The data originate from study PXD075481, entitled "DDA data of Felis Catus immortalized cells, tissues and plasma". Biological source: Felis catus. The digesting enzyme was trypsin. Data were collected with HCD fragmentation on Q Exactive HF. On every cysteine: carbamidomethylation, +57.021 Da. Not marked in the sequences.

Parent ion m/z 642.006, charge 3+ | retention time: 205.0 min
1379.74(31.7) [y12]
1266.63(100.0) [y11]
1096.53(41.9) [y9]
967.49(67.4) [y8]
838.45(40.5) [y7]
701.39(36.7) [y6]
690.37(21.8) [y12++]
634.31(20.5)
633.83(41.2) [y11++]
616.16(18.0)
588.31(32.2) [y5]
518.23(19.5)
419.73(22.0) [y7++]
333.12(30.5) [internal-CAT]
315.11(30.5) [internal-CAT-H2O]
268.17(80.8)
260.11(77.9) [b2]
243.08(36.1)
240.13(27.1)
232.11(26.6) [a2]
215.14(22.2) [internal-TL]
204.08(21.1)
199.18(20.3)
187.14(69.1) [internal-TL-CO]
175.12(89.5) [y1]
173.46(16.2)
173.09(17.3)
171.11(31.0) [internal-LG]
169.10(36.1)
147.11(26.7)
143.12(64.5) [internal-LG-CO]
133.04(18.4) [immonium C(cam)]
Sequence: VCATLLGLEEHLNALDR
Estimated confidence: secure
Could also be: -
Modified residues: only the fixed ones
Formula: C82H138N24O27S
Cleavages seen: 9 of 16
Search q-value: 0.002
Organism: Felis catus